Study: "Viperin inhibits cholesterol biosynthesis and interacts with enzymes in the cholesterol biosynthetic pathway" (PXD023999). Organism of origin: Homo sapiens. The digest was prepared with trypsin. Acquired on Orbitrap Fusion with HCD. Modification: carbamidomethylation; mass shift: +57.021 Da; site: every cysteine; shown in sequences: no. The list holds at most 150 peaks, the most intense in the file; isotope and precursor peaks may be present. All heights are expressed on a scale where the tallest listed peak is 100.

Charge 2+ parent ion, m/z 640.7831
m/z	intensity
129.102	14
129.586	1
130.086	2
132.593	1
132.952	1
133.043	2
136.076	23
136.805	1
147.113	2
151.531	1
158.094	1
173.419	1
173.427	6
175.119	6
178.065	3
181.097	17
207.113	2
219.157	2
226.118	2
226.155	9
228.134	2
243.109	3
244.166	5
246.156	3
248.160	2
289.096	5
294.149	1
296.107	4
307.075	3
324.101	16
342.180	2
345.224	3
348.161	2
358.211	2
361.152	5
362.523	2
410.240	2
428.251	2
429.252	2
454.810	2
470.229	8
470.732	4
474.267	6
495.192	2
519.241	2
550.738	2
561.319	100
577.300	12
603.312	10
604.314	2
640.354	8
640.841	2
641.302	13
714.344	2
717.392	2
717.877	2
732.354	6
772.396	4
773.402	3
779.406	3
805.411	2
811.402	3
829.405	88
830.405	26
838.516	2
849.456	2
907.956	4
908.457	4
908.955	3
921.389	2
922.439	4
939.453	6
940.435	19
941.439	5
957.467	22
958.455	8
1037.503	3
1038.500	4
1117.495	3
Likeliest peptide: YCQPEEEVAR (prob. 0.99)
Modified residues: only the fixed ones | Formula: C53H81N15O20S | Mass error: +1.1 ppm | Intensity explained: 49% | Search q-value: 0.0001 | From protein: DnaJ homolog subfamily C member 14 (DNAJC14, Q6Y2X3) | Neutral mass: 1279.552 Da | Stretches of unproven order: none
Explained peaks: y1+ 175.119, y2+ 246.156, y3+ 345.224, y4+ 474.267, y5+ 603.312, y6+ 732.354, y7+ 829.405, y8+ 957.467, y9+ 1117.495, b2+ 324.101, y1-NH3+ 158.094, y6-H2O+ 714.344, y7-H2O+ 811.402, y8-H2O+ 939.453, y8-NH3+ 940.435, y8-H2O++ 470.229, y9-NH3++ 550.738, a2+ 296.107, int. QP 226.118, int. CQ 289.096, immonium C(cam) 133.043, immonium Y 136.076, y8-H2O++ 13C 470.732, y5+ 13C 604.314, y7+ 13C 830.405, y8-NH3+ 13C 941.439